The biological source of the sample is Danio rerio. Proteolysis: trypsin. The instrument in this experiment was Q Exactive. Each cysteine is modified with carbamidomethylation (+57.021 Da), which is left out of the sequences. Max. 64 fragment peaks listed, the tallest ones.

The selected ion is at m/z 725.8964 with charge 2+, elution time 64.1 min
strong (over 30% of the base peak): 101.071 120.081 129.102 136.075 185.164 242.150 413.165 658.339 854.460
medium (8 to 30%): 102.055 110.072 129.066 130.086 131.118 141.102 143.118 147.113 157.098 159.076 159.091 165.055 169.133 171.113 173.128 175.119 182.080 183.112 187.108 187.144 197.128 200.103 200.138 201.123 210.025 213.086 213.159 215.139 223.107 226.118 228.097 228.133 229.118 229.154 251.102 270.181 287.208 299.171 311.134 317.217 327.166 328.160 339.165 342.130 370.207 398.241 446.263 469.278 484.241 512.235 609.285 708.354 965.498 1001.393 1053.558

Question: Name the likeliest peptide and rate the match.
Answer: VGLQAQPVPDEAVK (0.99)

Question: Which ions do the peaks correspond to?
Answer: y6 658.339, y8 854.460, imm. Q 101.071, a2 129.102, int. PDEA 413.165, int. GLQ 299.171, y1 147.113, y2-17 229.154, int. PDE 342.130, y9-17 965.498, y10 1053.558, int. PDEAV 512.235, b3 270.181, b4 398.241, y1-17 130.086, y7-18^2+ 370.207, y4 446.263, imm. E 102.055, b2 157.098, int. PVPDEA 609.285, b5 469.278, int. QAQ 328.160, y3 317.217

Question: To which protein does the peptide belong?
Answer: Ankyrin-3 isoform X1 (ank3b, A0AC58GX00), residues 1194 to 1207.

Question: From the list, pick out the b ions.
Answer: b2, b3, b4 and b5.

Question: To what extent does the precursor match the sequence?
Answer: theoretical_mz=725.8986; error=-3.1 ppm.